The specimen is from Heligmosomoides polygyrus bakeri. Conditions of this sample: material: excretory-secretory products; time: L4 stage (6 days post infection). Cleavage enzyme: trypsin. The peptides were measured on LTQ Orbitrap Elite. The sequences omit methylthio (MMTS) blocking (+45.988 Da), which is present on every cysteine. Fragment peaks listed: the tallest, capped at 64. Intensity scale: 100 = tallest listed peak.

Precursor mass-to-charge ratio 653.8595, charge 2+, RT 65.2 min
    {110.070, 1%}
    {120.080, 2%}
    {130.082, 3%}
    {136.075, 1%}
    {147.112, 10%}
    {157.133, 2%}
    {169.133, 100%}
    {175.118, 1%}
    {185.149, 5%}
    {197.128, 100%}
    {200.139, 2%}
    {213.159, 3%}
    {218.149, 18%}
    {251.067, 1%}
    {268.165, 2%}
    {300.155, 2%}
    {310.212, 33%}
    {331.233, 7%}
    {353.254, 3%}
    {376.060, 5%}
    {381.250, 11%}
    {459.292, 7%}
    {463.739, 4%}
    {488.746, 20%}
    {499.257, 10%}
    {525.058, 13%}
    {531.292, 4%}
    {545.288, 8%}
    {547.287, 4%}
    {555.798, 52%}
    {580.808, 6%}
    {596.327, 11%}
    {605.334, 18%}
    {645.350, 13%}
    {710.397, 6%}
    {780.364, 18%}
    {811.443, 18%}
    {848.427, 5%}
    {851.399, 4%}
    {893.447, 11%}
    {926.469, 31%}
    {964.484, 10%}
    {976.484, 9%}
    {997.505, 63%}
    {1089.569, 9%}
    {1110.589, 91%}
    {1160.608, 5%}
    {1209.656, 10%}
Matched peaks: a2 at 169.13 | b2 at 197.13 | y10 at 1110.59 | y9 at 997.51 | y10(2+) at 555.80 | b3 at 310.21 | y8 at 926.47 | b9(2+) at 488.75 | y11(2+) at 605.33 | y7 at 811.44 | y2 at 218.15 | parent-NH3(2+) at 645.35 | y11-H2O(2+) at 596.33 | b4 at 381.25 | y11 at 1209.66 | y9(2+) at 499.26 | y1 at 147.11 | b9 at 976.48 | b10 at 1089.57 | b10(2+) at 545.29 | y3 at 331.23 | y4 at 459.29 | b11(2+) at 580.81 | y6 at 710.40 | b8 at 848.43 | b11 at 1160.61 | y8(2+) at 463.74 | y10-NH3(2+) at 547.29 | a4 at 353.25 | int VL at 213.16 | y2-H2O at 200.14 | int LAD at 300.16 | H immonium at 110.07
Best match: PVLADTNHQIAK (confident)
PTMs: none
Precursor error: +0.3 ppm
Source protein: thioredoxin-dependent peroxiredoxin (HPBE_LOCUS24496, A0A183GP77)
Position in protein: 100-111
Measured neutral mass: 1305.704 Da
Specificity: one end was not made by the enzyme